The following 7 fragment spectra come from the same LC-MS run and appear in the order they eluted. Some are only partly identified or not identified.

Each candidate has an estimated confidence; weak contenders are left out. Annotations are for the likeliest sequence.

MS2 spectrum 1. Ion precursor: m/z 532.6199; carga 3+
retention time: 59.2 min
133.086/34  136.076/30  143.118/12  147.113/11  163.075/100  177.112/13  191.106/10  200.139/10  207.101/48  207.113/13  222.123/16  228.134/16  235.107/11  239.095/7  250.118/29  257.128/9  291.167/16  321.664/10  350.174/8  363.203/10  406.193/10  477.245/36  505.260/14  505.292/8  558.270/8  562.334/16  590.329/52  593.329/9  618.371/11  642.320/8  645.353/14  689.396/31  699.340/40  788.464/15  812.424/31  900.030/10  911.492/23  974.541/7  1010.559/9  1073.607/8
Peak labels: y1 +K 147.113 | y5 593.329 | b5 645.353
Call: MRPIFMGAVVEAFK (confidence 60%); AKLAYALGMSESQVK (confidence 10%)

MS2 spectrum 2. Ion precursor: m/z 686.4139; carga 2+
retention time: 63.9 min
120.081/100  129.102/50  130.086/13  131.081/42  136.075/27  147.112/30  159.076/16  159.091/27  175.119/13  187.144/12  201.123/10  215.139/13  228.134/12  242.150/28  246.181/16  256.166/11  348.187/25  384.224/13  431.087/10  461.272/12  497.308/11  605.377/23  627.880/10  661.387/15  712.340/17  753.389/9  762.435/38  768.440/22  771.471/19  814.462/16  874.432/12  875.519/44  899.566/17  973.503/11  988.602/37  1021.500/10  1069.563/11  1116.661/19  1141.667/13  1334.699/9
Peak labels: y1 +K 147.112 | y3 +SN 348.187 | y4 +I 461.272 | y6 +SL 661.387 | y7 +T 762.435 | y8 +I 875.519 | y9 +L 988.602 | y10 +Q 1116.661 | b3 +AAI 256.166 | b4 +Q 384.224 | b5 +L 497.308 | y1-18 129.102 | y1-17 130.086
Call: AAIQLITSLISNK (confidence 99%)
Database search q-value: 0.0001
Order not shown by the fragments: A1-I3, S8-L9, S11-N12

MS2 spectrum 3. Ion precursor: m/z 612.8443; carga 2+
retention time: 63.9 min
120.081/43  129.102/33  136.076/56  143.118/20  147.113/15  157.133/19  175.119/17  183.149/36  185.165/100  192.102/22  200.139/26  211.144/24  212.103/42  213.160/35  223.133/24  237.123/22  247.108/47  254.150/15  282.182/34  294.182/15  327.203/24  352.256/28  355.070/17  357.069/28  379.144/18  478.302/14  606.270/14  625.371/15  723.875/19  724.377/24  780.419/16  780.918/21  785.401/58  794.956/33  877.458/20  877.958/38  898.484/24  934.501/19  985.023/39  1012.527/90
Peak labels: y1 +K 147.113 | y2 +F 294.182 | y4 +AL 478.302 | y5 +F 625.371 | y6 +C[Carbamidomethyl] 785.401 | y7 +I 898.484 | y8 +N 1012.527 | b2 +LV 213.160 | b3 +N 327.203 | y1-18 129.102 | a2 185.165 | int. C[Carbamidomethyl]FA 379.144 | immonium F 120.081
Call: LVNIC[Carbamidomethyl]FALFK (confidence 99%)
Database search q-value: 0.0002
Order not shown by the fragments: L1-V2, A7-L8

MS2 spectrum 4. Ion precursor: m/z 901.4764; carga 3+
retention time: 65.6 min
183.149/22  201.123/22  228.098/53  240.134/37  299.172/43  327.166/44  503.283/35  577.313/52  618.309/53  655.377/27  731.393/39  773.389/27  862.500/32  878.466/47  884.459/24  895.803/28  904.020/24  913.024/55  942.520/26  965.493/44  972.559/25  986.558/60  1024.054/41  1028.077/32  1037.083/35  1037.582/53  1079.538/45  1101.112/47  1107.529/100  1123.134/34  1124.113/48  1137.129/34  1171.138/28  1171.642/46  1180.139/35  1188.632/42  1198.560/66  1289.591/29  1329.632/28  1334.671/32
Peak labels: y6 655.377 | y15^2 878.466 | y16^2 +K 942.520 | y17^2 +Y 1024.054 | y19^2 +SL 1124.113 | y20^2 +E 1188.632 | b2 +[Acetyl]-AN 228.098 | b3 +V 327.166 | a3 299.172 | precursor-17^3 895.803
Call: [Acetyl]-ANVESLYKELTAEWSKRPPNTVK (confidence 90%)
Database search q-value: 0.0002
Order not shown by the fragments: A1-N2, S5-L6, E9-R17, P18-K23

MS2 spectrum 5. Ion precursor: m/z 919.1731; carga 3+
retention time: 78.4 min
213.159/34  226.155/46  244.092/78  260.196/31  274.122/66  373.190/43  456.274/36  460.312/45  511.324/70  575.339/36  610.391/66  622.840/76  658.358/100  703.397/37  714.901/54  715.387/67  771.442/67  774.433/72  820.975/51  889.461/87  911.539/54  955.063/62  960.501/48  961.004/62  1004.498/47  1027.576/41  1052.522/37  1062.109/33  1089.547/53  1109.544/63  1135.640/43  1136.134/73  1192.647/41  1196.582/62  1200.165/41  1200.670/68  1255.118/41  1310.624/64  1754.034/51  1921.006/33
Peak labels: y2 +LK 260.196 | y4 +SI 460.312 | y18^2 955.063 | y20^2 +DV 1062.109 | y21^2 +F 1135.640 | y22^2 +E 1200.165 | b3 +DAG 244.092 | y21^2+i 1136.134 | y22^2+i 1200.670
Call: DAGLEFDVAHTSVLTRAQVTLASILK (confidence 90%)
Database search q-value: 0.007
Order not shown by the fragments: D1-G3, D7-V8, A9-A22, S23-I24, L25-K26

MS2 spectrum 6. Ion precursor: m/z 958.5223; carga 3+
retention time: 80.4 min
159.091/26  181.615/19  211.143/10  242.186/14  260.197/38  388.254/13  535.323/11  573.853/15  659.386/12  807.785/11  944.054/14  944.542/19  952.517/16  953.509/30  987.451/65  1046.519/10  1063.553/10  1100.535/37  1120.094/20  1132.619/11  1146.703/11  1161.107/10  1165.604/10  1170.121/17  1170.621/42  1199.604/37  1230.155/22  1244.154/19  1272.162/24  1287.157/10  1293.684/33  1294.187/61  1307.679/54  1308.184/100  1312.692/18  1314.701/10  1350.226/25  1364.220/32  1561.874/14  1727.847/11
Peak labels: y2 +LK 260.197 | y4 +GA 388.254 | y5 +F 535.323 | y10 1146.703 | y10^2 573.853 | y14 1561.874 | y17^2 +IVL 944.054 | b8 987.451 | b9 +I 1100.535 | b10 +V 1199.604 | b11 +L 1312.692 | b15 1727.847 | b20^2 1170.121 | b22^2 +FG 1272.162 | b23^2 +A 1307.679 | b24^2 +L 1364.220 | y2-18 242.186 | b20-18^2 1161.107 | precursor-18^3 952.517 | b20^2+i 1170.621 | b23^2+i 1308.184
Call: [Gln->pyro-Glu]-QTLERNFDIVLSAQEIRQLTFGALK (confidence 90%)
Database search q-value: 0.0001
Order not shown by the fragments: Q1-D8, S12-E15, I16-T20

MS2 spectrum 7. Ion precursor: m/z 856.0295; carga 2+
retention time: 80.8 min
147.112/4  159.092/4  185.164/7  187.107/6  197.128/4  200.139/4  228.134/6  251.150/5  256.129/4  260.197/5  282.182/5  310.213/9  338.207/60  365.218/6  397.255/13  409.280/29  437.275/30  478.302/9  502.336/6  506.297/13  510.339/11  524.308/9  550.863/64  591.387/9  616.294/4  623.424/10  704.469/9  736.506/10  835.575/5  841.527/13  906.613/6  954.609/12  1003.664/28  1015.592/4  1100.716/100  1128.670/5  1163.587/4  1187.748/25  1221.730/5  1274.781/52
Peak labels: y1 +K 147.112 | y2 +L 260.197 | y3 +H 397.255 | y4 +L 510.339 | y5 +I 623.424 | y6 +L 736.506 | y7 +V 835.575 | y8 +A 906.613 | y9 +P 1003.664 | y9^2 502.336 | y10 +P 1100.716 | y10^2 550.863 | y11 +S 1187.748 | y12 +S 1274.781 | b3 +[Gln->pyro-Glu]-QLL 338.207 | b4 +V 437.275 | b5 +S 524.308 | b5-18 506.297 | a2 197.128 | a3 310.213 | a4 409.280 | int. VS 187.107 | int. LH 251.150 | int. PPAV 365.218 | int. PPAVL 478.302 | int. PPAVLI 591.387
Call: [Gln->pyro-Glu]-QLLVSSPPAVLILHLK (confidence 99%)
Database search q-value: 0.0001
Order not shown by the fragments: Q1-L3

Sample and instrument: The sample material stems from Drosophila melanogaster. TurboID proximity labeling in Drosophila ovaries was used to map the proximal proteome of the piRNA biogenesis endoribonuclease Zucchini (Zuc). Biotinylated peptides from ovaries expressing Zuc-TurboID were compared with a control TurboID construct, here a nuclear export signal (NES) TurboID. Recorded for this sample: material: ovary; genotype: transgenic Zucchini-TurboID; treatment: bait: Zucchini-TurboID; extract: streptavidin-enriched biotinylated peptides. Enzyme: trypsin. These are HCD spectra acquired on Orbitrap Eclipse.